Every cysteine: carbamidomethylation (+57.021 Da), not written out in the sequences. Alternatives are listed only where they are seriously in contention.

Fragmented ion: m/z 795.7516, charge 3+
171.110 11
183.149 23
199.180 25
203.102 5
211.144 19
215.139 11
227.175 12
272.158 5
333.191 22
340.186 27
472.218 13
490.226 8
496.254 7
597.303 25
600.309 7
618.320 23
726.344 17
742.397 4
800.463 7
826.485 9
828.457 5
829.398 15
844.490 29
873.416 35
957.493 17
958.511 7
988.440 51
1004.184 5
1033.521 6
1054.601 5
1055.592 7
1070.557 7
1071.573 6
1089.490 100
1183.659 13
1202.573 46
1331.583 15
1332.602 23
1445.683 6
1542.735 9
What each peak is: internal PL-CO at 183.149 | a2 at 199.180 | internal PL at 211.144 | internal IT at 215.139 | b2 at 227.175 | y2 at 333.191 | internal PLE at 340.186 | internal PFSGT at 490.226 | y3 at 496.254 | y4 at 597.303 | y5 at 726.344 | b8-H2O at 826.485 | b8 at 844.490 | y6 at 873.416 | y7 at 988.440 | y8 at 1089.490 | y9 at 1202.573
Sequence: IIKPFSGTPLEITDFETYWK
P(correct): 99%
Monoisotopic mass: 2384.2304 Da
Precursor mass error: +1.1 ppm
Bonds covered: 10 of 19
From protein: Ankyrin repeat protein nuc-2 (SMACR_06722, A0A8S8ZSB0)
Measured neutral mass: 2384.233 Da
Residues the ladder does not order: K3-T8, P9-E11, W19-K20

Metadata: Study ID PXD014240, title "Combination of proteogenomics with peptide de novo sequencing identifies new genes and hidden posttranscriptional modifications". The biological material was derived from Sordaria macrospora. Mycelium ground in liquid nitrogen, buffer extraction, ethanol precipitation, trypsin or GluC digestion; fractionated peptides on Ultimate 3000 nanoLC with Q Exactive HF, or unfractionated on Orbitrap Fusion Lumos for label-free quantification and PRM; PEAKS searches. Digestion enzyme: trypsin.